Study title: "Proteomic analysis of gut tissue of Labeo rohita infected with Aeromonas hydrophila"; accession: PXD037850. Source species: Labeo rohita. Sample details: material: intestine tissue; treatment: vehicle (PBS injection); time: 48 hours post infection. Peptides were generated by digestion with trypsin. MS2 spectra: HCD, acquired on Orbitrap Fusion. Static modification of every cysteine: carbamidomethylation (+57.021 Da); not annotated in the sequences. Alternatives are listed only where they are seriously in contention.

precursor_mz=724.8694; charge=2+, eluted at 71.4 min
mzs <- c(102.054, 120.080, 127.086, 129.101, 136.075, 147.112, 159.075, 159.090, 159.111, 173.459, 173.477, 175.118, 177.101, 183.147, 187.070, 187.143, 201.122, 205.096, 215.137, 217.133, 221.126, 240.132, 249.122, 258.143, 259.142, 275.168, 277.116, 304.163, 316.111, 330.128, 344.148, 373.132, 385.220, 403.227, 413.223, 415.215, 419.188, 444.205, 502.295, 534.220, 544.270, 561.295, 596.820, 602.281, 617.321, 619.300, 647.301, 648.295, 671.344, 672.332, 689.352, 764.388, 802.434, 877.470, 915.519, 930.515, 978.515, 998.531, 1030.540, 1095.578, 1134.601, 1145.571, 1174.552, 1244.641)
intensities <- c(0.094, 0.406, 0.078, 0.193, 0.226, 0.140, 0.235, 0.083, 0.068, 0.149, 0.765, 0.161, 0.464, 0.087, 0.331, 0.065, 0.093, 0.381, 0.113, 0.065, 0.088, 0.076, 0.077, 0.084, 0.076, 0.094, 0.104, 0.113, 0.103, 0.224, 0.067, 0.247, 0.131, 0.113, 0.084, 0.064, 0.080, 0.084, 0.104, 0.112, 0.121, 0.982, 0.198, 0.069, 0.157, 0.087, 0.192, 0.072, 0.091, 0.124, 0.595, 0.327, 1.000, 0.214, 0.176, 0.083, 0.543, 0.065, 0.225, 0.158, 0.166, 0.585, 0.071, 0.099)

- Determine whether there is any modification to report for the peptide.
  None.

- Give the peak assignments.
  y1 at 175.118 | y5 at 561.295 | y6 at 689.352 | y7 at 802.434 | y8 at 915.519 | y9 at 1030.540 | y10 at 1145.571 | y11 at 1244.641 | b2 at 205.096 | b3 at 304.163 | b4 at 419.188 | b5 at 534.220 | b6 at 647.301 | y5-NH3 at 544.270 | y6-H2O at 671.344 | y6-NH3 at 672.332 | a2 at 177.101 | a6 at 619.300 | int VDD at 330.128 | imm F at 120.080

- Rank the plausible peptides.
  GFVDDIIQPSTTR (confidence 90%)
Another precursor seems to contribute: DAEGVTLFDVQQK (2+, m/z 725.37): y1 at 147.112 | b2 at 187.070 | y2 at 275.168 | b3 at 316.111 | b4 at 373.132 | y3 at 403.227 | y4 at 502.295 | y5 at 617.321 | y6 at 764.388 | y7 at 877.470 | y8 at 978.515 | y10 at 1134.601